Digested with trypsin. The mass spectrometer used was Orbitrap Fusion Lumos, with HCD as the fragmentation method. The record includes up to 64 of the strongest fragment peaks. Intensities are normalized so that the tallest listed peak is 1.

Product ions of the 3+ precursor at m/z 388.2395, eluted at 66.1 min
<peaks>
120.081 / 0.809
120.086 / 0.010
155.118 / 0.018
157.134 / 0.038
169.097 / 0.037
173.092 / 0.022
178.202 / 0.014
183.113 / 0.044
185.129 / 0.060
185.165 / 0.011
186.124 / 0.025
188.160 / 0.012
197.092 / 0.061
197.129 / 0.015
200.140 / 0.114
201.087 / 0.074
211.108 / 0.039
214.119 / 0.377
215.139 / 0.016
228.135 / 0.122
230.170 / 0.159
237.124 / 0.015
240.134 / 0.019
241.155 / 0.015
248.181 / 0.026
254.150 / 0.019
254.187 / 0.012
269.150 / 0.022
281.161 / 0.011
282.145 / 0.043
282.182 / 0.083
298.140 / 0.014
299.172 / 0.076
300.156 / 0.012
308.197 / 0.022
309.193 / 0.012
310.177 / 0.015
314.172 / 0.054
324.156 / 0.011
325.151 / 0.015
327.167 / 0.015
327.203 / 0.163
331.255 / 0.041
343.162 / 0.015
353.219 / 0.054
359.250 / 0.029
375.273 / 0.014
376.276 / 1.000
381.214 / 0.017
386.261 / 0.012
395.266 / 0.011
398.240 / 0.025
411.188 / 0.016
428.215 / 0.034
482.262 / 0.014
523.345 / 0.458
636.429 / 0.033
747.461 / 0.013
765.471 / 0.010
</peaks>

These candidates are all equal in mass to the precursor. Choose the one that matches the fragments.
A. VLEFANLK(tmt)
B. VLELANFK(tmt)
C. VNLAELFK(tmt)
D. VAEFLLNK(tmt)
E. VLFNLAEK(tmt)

Candidate C. Matching the b and y ions to the spectrum gives 1 for A, 2 for B, 7 for C, 2 for D and 1 for E.

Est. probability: 99%
Matched peaks: 120.081 [F immonium] | 157.134 [internal LA-CO] | 173.092 [internal AE-CO] | 185.129 [internal LA] | 186.124 [a_2] | 197.092 [b_2-NH3] | 200.140 [internal NL-CO] | 201.087 [internal AE] | 214.119 [b_2] | 228.135 [internal NL] | 230.170 [cleaved tag] | 299.172 [internal NLA] | 309.193 [b_3-H2O] | 310.177 [b_3-NH3] | 314.172 [internal LAE] | 327.203 [b_3] | 359.250 [y_1-NH3] | 376.276 [y_1] | 381.214 [b_4-NH3] | 398.240 [b_4] | 428.215 [internal NLAE] | 523.345 [y_2] | 636.429 [y_3] | 747.461 [y_4-H2O] | 765.471 [y_4]